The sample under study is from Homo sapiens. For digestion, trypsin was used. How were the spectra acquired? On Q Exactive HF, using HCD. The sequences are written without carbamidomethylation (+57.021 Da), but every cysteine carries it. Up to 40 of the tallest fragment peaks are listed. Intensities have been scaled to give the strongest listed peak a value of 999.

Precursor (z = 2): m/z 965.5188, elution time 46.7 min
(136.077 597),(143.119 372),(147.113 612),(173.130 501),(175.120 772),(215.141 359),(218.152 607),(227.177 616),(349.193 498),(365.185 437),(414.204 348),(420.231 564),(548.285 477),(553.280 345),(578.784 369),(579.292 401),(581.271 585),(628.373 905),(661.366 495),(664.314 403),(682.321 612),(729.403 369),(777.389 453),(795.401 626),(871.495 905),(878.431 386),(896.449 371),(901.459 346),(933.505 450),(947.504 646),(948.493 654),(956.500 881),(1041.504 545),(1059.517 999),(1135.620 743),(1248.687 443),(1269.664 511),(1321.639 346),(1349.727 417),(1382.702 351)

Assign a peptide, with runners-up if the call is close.
TLGGDHTITYPILQAMAK [0.99]

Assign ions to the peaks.
mz,ion
136.077,imm. Y
147.113,y1+
215.141,b2+
218.152,y2+
227.177,int. IL
349.193,y3+
420.231,y4+
548.285,y5+
578.784,b11++
581.271,b6+
661.366,y6+
664.314,b7-H2O+
682.321,b7+
777.389,b8-H2O+
795.401,b8+
871.495,y8+
878.431,b9-H2O+
896.449,b9+
956.500,p-H2O++
1041.504,b10-H2O+
1059.517,b10+
1135.620,y10+
1248.687,y11+
1269.664,b12+
1349.727,y12+